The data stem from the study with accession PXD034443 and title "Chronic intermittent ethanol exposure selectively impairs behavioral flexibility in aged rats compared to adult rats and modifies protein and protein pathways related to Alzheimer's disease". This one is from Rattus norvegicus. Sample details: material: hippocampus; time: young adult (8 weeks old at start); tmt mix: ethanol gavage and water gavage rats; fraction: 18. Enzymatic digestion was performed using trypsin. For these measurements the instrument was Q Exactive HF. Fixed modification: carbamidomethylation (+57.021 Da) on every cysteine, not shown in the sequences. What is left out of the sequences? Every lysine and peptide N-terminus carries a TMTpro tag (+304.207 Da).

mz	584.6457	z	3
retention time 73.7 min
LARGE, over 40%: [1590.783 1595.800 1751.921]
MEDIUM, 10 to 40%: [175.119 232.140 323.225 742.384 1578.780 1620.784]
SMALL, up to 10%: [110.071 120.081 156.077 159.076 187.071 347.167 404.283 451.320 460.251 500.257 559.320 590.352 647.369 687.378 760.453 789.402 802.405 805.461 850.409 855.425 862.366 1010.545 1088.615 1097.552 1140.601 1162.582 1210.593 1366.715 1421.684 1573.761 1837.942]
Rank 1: GVEGLIDIENPNR plus a sodium ion in place of a proton (+21.982 Da), site not determined [probable]
Observed mass: 1750.915 Da
Matched peaks:
* 175.119 = y1
* 500.257 = y4
* 742.384 = y6
* 1162.582 = y10
* 590.352 = b3
* 647.369 = b4
* 760.453 = b5
* 1010.545 = b7
* 1366.715 = b10
* 862.366 = y7-NH3
* 1751.921 = prec